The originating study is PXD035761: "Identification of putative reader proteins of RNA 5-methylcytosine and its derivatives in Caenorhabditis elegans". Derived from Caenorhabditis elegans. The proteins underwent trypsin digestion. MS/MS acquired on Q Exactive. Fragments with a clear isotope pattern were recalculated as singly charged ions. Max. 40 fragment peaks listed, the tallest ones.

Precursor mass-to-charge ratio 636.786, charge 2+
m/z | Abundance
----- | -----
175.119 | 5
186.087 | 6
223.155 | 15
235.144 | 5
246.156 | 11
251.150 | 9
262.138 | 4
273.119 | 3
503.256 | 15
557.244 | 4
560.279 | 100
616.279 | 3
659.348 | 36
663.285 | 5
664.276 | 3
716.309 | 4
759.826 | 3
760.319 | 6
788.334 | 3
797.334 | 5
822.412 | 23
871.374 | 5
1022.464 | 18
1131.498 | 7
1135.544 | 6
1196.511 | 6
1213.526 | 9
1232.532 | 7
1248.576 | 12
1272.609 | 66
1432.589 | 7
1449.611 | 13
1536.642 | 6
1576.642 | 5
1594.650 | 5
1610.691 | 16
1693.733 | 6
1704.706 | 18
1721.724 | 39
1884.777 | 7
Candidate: SGGETKYNC[Carbamidomethyl]TR
Probability: 60%
Measured neutral mass: 1271.557 Da
Identified fragments: [(175.119, "y1"), (560.279, "b6")]